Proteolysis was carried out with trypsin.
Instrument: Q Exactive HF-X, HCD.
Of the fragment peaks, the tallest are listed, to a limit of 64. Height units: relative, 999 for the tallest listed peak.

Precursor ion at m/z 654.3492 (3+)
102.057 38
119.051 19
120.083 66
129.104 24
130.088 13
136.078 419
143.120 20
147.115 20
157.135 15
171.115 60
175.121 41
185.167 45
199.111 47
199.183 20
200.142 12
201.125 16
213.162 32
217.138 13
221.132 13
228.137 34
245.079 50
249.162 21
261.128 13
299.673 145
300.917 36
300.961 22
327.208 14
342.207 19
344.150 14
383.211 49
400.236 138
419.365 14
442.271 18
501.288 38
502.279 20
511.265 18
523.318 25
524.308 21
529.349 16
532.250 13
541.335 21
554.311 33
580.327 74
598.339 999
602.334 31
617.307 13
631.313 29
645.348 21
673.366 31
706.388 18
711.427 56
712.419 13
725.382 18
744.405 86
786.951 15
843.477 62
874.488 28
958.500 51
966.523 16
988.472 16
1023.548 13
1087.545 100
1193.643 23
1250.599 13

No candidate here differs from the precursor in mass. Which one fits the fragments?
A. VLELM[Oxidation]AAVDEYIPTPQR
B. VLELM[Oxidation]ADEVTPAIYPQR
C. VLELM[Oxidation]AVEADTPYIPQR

Candidate A.

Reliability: very high
Marked peaks: 175.121 = y1, 400.236 = y3, 501.288 = y4, 598.339 = y5, 299.673 = y5++, 711.427 = y6, 874.488 = y7, 213.162 = b2, 342.207 = b3, 602.334 = b5, 673.366 = b6, 744.405 = b7, 843.477 = b8, 958.500 = b9, 1087.545 = b10, 1250.599 = b11, 383.211 = y3-NH3, 580.327 = y5-H2O, 1023.548 = b10-CH4SO, 185.167 = a2, 143.120 = int AV-CO, 171.115 = int AV, 199.111 = int PT, 245.079 = int DE, 261.128 = int LM[Oxidation], 344.150 = int VDE, 102.057 = imm. E, 136.078 = imm. Y